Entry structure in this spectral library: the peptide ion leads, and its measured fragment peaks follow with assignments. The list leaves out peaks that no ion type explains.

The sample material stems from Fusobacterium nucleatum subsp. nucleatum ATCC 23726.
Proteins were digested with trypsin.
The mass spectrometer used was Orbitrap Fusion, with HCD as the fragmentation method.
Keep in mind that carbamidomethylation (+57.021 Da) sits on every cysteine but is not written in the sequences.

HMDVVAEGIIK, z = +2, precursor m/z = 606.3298
mass 129.102 | int 77 | assignment y1-H2O
mass 130.086 | int 47 | assignment y1-NH3
mass 147.113 | int 91 | assignment y1
mass 241.112 | int 31 | assignment a2
mass 242.187 | int 16 | assignment y2-H2O
mass 258.109 | int 21 | assignment AEG internal
mass 260.197 | int 81 | assignment y2
mass 269.107 | int 95 | assignment b2
mass 314.172 | int 18 | assignment DVV internal
mass 346.144 | int 16 | assignment MDV internal
mass 357.178 | int 21 | assignment VAEG internal
mass 366.124 | int 33 | assignment b3-H2O
mass 371.193 | int 16 | assignment AEGI internal
mass 384.134 | int 51 | assignment b3
mass 430.303 | int 40 | assignment y4
mass 455.208 | int 18 | assignment a4
mass 483.203 | int 60 | assignment b4
mass 559.346 | int 21 | assignment y5
mass 582.272 | int 60 | assignment b5
mass 630.383 | int 31 | assignment y6
mass 653.310 | int 41 | assignment b6
mass 729.453 | int 18 | assignment y7
mass 782.351 | int 16 | assignment b7
mass 839.373 | int 100 | assignment b8
mass 924.458 | int 18 | assignment a9
mass 943.547 | int 42 | assignment y9
mass 952.457 | int 32 | assignment b9
mass 1074.587 | int 32 | assignment y10
Certainty: 0.99

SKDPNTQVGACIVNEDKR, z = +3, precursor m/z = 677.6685
mass 175.119 | int 53 | assignment y1
mass 212.103 | int 17 | assignment PN internal
mass 216.134 | int 25 | assignment b2
mass 230.113 | int 11 | assignment TQ internal
mass 303.214 | int 100 | assignment y2
mass 313.151 | int 30 | assignment b3-H2O
mass 331.162 | int 47 | assignment b3
mass 418.240 | int 14 | assignment y3
mass 441.210 | int 20 | assignment PNTQ internal
mass 540.278 | int 13 | assignment PNTQV internal
mass 547.284 | int 15 | assignment y4
mass 581.287 | int 12 | assignment y10++
mass 643.309 | int 10 | assignment b6
mass 644.301 | int 12 | assignment y5-NH3
mass 661.326 | int 79 | assignment y5
mass 743.365 | int 24 | assignment y6-NH3
mass 754.339 | int 10 | assignment b7-NH3
mass 760.395 | int 95 | assignment y6
mass 771.361 | int 18 | assignment b7
mass 842.416 | int 10 | assignment y15-NH3++
mass 850.923 | int 16 | assignment y15++
mass 870.432 | int 13 | assignment b8
mass 873.479 | int 41 | assignment y7
mass 998.490 | int 16 | assignment b10
mass 1033.509 | int 32 | assignment y8
mass 1104.548 | int 24 | assignment y9
mass 1158.521 | int 14 | assignment b11
mass 1161.566 | int 78 | assignment y10
mass 1260.634 | int 28 | assignment y11
Certainty: 0.99

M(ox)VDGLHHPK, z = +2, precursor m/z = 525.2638
mass 110.071 | int 26 | assignment immonium H
mass 129.102 | int 100 | assignment y1-H2O
mass 130.086 | int 24 | assignment y1-NH3
mass 147.113 | int 44 | assignment y1
mass 183.113 | int 8 | assignment b2-CH4SO
mass 219.116 | int 97 | assignment a2
mass 226.155 | int 16 | assignment y2-H2O
mass 244.166 | int 81 | assignment y2
mass 247.111 | int 20 | assignment b2
mass 355.161 | int 7 | assignment b4-CH4SO
mass 362.137 | int 9 | assignment b3
mass 363.214 | int 8 | assignment y3-H2O
mass 381.225 | int 33 | assignment y3
mass 423.199 | int 24 | assignment DGLH internal
mass 445.230 | int 19 | assignment GLHH internal
mass 493.265 | int 14 | assignment parent-CH4SO++
mass 518.286 | int 15 | assignment y4
mass 605.306 | int 20 | assignment b6-CH4SO
mass 669.307 | int 22 | assignment b6
mass 688.389 | int 28 | assignment y6
mass 742.368 | int 17 | assignment b7-CH4SO
mass 803.417 | int 67 | assignment y7
Certainty: 0.99

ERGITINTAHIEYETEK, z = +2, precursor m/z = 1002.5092
mass 243.134 | int 6 | assignment IE internal
mass 251.151 | int 8 | assignment HI internal
mass 258.145 | int 20 | assignment y2-H2O
mass 269.125 | int 11 | assignment b2-NH3
mass 276.156 | int 12 | assignment y2
mass 286.151 | int 9 | assignment b2
mass 293.114 | int 10 | assignment EY internal
mass 359.194 | int 6 | assignment y3-H2O
mass 377.204 | int 45 | assignment y3
mass 380.194 | int 7 | assignment HIE internal
mass 428.262 | int 6 | assignment a4
mass 456.256 | int 9 | assignment b4
mass 488.236 | int 13 | assignment y4-H2O
mass 506.247 | int 21 | assignment y4
mass 547.292 | int 100 | assignment b10++
mass 557.306 | int 6 | assignment b5
mass 603.835 | int 36 | assignment b11++
mass 642.396 | int 9 | assignment a6
mass 659.351 | int 11 | assignment b12-H2O++
mass 668.357 | int 83 | assignment b12++
mass 669.310 | int 30 | assignment y5
mass 670.390 | int 7 | assignment b6
mass 749.888 | int 30 | assignment b13++
mass 780.341 | int 10 | assignment y6-H2O
mass 784.434 | int 12 | assignment b7
mass 798.354 | int 36 | assignment y6
mass 805.902 | int 6 | assignment b14-NH3++
mass 814.410 | int 27 | assignment b14++
mass 855.928 | int 22 | assignment b15-H2O++
mass 857.485 | int 10 | assignment a8
mass 864.933 | int 10 | assignment b15++
mass 885.482 | int 14 | assignment b8
mass 911.439 | int 26 | assignment y7
mass 920.450 | int 7 | assignment b16-H2O++
mass 928.523 | int 25 | assignment a9
mass 929.453 | int 8 | assignment b16++
mass 956.519 | int 90 | assignment b9
mass 993.502 | int 23 | assignment parent-H2O++
mass 994.003 | int 33 | assignment parent-NH3++
mass 1048.499 | int 16 | assignment y8
mass 1065.582 | int 23 | assignment a10
mass 1076.556 | int 6 | assignment b10-NH3
mass 1093.578 | int 48 | assignment b10
mass 1119.539 | int 8 | assignment y9
mass 1178.666 | int 33 | assignment a11
mass 1206.663 | int 29 | assignment b11
mass 1307.712 | int 14 | assignment a12
mass 1335.702 | int 29 | assignment b12
mass 1470.770 | int 7 | assignment a13
mass 1498.770 | int 8 | assignment b13
mass 1599.815 | int 7 | assignment a14
mass 1627.810 | int 12 | assignment b14
Certainty: 0.95

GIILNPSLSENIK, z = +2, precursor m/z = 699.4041
mass 129.102 | int 17 | assignment y1-H2O
mass 130.086 | int 9 | assignment y1-NH3
mass 143.118 | int 35 | assignment a2
mass 147.113 | int 15 | assignment y1
mass 171.113 | int 37 | assignment b2
mass 185.092 | int 6 | assignment PS internal
mass 199.181 | int 17 | assignment II-CO internal
mass 200.140 | int 6 | assignment LN-CO internal
mass 227.176 | int 15 | assignment II internal
mass 228.135 | int 23 | assignment LN internal
mass 244.093 | int 13 | assignment EN internal
mass 260.197 | int 8 | assignment y2
mass 284.198 | int 58 | assignment b3
mass 298.177 | int 6 | assignment PSL internal
mass 331.126 | int 8 | assignment SEN internal
mass 341.219 | int 11 | assignment ILN internal
mass 374.241 | int 17 | assignment y3
mass 444.210 | int 6 | assignment LSEN internal
mass 444.247 | int 9 | assignment y8++
mass 503.284 | int 10 | assignment y4
mass 514.252 | int 6 | assignment PSLSE internal
mass 590.316 | int 28 | assignment y5
mass 628.296 | int 18 | assignment PSLSEN internal
mass 703.401 | int 14 | assignment y6
mass 790.433 | int 17 | assignment y7
mass 869.475 | int 7 | assignment y8-H2O
mass 870.464 | int 8 | assignment y8-NH3
mass 887.485 | int 100 | assignment y8
mass 1001.528 | int 26 | assignment y9
mass 1114.613 | int 15 | assignment y10
Certainty: 0.99